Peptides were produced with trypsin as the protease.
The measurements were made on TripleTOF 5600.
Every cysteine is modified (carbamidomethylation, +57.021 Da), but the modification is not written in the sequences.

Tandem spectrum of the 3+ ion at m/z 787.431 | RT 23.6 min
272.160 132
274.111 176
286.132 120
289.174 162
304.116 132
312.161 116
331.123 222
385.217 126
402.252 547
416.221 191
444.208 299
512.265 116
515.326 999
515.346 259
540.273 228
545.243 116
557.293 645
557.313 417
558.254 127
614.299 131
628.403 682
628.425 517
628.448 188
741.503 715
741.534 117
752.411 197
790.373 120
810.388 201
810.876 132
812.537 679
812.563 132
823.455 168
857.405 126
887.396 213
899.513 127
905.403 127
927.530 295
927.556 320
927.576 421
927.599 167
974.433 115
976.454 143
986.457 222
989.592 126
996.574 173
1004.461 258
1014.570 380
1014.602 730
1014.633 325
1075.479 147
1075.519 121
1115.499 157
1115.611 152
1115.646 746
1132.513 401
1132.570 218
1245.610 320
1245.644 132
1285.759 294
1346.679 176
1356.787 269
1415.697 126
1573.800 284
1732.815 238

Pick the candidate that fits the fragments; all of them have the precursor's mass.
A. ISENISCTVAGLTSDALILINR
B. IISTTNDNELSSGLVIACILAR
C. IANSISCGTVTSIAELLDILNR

Candidate A, ISENISCTVAGLTSDALILINR.

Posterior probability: 0.99
Ions assigned: 402.25 -> y3 | 515.33 -> y4 | 628.43 -> y5 | 741.50 -> y6 | 812.54 -> y7 | 927.56 -> y8 | 1014.60 -> y9 | 1115.65 -> y10 | 1285.76 -> y12 | 1356.79 -> y13 | 444.21 -> b4 | 557.29 -> b5 | 905.40 -> b8 | 1004.46 -> b9 | 1075.52 -> b10 | 1132.51 -> b11 | 1245.61 -> b12 | 1346.68 -> b13 | 1732.82 -> b17 | 385.22 -> y3-NH3 | 996.57 -> y9-H2O | 312.16 -> b3-H2O | 540.27 -> b5-NH3 | 887.40 -> b8-H2O | 986.46 -> b9-H2O | 1115.50 -> b11-NH3 | 1415.70 -> b14-H2O | 272.16 -> internal TVA | 304.12 -> internal TSD | 331.12 -> internal SEN